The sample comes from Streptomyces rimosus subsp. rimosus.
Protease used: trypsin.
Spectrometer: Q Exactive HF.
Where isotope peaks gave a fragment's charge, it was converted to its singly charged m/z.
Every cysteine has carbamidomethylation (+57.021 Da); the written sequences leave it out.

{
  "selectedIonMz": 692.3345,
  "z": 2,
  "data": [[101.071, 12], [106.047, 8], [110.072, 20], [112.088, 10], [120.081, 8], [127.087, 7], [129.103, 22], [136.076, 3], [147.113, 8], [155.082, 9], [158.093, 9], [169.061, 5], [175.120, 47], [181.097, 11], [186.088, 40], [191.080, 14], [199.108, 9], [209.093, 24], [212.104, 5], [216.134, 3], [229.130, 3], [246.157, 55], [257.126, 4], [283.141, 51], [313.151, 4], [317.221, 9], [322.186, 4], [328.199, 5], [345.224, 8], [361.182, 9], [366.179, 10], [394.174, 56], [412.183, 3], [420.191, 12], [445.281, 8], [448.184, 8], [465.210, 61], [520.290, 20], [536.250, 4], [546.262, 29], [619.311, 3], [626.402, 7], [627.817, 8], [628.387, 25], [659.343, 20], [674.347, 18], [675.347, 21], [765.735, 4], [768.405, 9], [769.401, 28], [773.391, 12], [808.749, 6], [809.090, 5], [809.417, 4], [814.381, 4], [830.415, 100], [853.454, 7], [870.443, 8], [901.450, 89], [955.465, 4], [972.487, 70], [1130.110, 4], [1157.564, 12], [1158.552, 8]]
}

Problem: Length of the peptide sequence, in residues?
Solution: Peptide length = 14 residues.

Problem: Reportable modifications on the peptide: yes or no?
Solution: None to report.

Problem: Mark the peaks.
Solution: 175.120 y1, 246.157 y2, 361.182 y3, 546.262 y5, 659.343 y6, 773.391 y7, 830.415 y8, 901.450 y9, 972.487 y10, 1157.564 y12, 627.817 y13++, 412.183 b4, 158.093 y1-NH3, 229.130 y2-NH3, 955.465 y10-NH3, 619.311 y13-NH3++, 209.093 b2-H2O, 394.174 b4-H2O, 465.210 b5-H2O, 536.250 b6-H2O, 199.108 a2, 127.087 int. PG-CO, 155.082 int. PG, 186.088 int. GQ, 257.126 int. GQA, 283.141 int. PGQ, 101.071 immonium Q, 112.088 immonium R-NH3

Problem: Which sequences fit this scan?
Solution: EPGQAAGNLGQDAR
How sure: firm

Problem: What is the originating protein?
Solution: Phosphoserine phosphatase 1 (pspA3, A0ABY3Z3G7), residues 206 to 219.

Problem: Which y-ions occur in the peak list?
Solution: y1, y2, y3, y5, y6, y7, y8, y9, y10, y12 and y13.